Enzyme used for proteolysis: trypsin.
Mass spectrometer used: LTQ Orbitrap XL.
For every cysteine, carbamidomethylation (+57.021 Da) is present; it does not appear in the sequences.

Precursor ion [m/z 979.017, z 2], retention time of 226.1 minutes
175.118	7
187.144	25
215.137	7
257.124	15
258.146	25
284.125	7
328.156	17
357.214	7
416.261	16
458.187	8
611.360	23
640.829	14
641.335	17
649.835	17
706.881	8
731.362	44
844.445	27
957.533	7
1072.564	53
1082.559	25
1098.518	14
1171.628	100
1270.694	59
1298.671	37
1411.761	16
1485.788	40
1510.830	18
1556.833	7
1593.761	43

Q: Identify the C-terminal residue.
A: R (arginine).

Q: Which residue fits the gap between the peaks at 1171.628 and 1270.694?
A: The difference is 99.066, which corresponds to valine (V), residue mass 99.068.

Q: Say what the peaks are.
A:
175.118 y1
187.144 a2
215.137 b2
416.261 y4
731.362 y7
844.445 y8
957.533 y9
1072.564 y10
1171.628 y11
1270.694 y12
1485.788 y14
1556.833 y15

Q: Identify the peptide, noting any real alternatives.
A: TLGEASQVVDLLAEN(deam)GLAR
Confidence in the match: 95%
Alternatives: none close